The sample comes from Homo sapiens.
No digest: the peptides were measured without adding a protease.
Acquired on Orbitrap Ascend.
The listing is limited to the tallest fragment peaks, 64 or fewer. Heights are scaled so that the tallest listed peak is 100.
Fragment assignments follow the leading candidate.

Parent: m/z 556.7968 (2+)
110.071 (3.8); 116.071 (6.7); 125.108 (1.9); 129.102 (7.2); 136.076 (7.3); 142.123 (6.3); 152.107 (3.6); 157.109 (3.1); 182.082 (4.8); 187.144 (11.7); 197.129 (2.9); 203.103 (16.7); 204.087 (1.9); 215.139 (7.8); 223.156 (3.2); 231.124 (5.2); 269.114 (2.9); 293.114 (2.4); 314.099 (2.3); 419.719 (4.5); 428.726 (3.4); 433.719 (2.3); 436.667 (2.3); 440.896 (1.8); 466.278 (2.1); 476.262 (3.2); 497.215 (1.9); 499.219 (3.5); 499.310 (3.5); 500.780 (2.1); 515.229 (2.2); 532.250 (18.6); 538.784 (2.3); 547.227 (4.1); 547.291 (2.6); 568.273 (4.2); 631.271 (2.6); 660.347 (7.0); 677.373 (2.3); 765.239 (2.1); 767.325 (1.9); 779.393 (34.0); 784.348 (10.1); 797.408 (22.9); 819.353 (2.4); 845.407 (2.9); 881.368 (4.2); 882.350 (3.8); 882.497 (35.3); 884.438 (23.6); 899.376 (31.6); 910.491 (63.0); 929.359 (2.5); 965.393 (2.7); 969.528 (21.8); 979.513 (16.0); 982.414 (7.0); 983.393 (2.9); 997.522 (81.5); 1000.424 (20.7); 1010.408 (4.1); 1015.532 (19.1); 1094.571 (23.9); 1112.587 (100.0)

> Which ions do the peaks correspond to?
116.071	y1
203.103	y2
532.250	b4
660.347	b5
797.408	b6
910.491	b7
997.522	b8
515.229	b4-NH3
779.393	b6-H2O
979.513	b8-H2O
882.497	a7
969.528	a8
1112.587	prec
466.278	int KHIS
110.071	Imm-H
136.076	Imm-Y

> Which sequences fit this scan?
{"RPYDKHISP": "99%"}

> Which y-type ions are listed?
y1 and y2.